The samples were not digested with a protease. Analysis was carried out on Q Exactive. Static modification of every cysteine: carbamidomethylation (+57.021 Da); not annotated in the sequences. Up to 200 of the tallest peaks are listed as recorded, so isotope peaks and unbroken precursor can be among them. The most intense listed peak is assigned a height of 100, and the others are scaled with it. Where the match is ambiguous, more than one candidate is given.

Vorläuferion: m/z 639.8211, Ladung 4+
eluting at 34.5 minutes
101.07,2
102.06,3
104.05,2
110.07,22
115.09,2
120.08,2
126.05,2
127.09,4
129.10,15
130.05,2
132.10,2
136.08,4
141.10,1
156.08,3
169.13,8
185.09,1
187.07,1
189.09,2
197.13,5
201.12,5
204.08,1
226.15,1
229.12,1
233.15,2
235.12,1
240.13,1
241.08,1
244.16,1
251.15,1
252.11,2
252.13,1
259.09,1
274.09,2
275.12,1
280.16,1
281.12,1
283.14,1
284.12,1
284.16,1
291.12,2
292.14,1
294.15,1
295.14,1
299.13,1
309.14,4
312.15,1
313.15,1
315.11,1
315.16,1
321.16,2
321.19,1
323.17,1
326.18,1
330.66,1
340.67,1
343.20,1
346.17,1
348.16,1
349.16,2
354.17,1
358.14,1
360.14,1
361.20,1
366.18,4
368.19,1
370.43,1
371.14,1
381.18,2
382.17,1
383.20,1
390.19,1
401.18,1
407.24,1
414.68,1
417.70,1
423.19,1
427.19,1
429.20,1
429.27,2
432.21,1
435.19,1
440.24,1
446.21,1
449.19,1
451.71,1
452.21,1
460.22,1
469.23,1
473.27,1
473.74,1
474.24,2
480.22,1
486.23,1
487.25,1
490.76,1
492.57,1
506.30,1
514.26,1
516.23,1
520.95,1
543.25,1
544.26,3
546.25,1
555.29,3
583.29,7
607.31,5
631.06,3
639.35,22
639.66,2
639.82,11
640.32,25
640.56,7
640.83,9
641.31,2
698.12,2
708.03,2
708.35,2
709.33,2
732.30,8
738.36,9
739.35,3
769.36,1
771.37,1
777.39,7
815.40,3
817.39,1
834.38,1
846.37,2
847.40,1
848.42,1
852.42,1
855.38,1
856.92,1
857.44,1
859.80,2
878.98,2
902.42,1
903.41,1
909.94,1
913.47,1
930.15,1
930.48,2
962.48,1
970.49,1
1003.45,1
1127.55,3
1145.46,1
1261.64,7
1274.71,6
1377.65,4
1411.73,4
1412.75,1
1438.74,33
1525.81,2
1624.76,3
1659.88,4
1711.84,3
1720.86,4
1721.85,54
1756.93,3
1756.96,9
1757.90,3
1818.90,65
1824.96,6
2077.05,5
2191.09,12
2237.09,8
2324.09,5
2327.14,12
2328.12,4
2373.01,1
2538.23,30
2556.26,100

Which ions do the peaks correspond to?
m/z 132.10: y1
m/z 233.15: y2
m/z 1274.71: y11
m/z 1525.81: y13
m/z 1824.96: y16
m/z 970.49: y17(2+)
m/z 2077.05: y18
m/z 2191.09: y19
m/z 229.12: b2
m/z 366.18: b3
m/z 480.22: b4
m/z 309.14: b5(2+)
m/z 732.30: b6
m/z 423.19: b7(2+)
m/z 451.71: b8(2+)
m/z 516.23: b9(2+)
m/z 2237.09: b19
m/z 2324.09: b20
m/z 348.16: b3-H2O
m/z 358.14: b6-NH3(2+)
m/z 414.68: b7-NH3(2+)
m/z 201.12: a2
m/z 639.82: p(4+)
m/z 2556.26: p
m/z 102.06: immonium E
m/z 110.07: immonium H
m/z 120.08: immonium F

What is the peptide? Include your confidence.
DLHNHDLGENHHLRVSFSKSTI
Confidence: 99%

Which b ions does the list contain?
b2, b3, b4, b5, b6, b7, b8, b9, b19 and b20.

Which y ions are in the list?
y1, y2, y11, y13, y16, y17, y18 and y19.